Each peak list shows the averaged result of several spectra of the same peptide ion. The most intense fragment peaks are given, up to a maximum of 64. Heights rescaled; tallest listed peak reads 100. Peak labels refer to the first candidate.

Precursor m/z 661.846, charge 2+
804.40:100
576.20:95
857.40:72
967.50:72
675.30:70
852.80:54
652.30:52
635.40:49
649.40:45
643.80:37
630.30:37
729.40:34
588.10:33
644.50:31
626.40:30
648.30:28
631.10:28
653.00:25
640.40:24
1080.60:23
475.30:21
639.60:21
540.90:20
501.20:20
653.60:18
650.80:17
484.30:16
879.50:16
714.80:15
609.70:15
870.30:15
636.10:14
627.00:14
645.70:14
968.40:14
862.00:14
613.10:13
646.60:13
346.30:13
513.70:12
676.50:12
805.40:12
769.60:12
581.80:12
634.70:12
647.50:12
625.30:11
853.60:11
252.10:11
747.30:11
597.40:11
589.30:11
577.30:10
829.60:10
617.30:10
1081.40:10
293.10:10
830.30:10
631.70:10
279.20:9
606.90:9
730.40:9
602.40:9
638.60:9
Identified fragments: {"346.30": "y4", "475.30": "y5", "484.30": "y9++", "501.20": "b4-H2O", "540.90": "y10++", "576.20": "y6", "577.30": "y6 13C", "597.40": "y11++", "630.30": "b5-H2O", "648.30": "b5", "653.00": "parent-H2O++", "675.30": "y7", "729.40": "b6-H2O", "730.40": "b6-H2O 13C", "747.30": "b6", "804.40": "y8", "805.40": "y8 13C", "967.50": "y9", "968.40": "y9 13C", "1080.60": "y10", "1081.40": "y10 13C"}
Suggested sequence: ELLYEVTEAGAK
Confidence in the match: 0.99
Modified residues: none
Monoisotopic mass: 1321.6765 Da
Bonds covered: 8 of 11
Species: Schizosaccharomyces pombe
Order taken from the database: A9-K12

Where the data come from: The biological material was derived from Schizosaccharomyces pombe. The fragments were produced by CID. Fragments were measured at unit resolution, so match them within 0.5 m/z.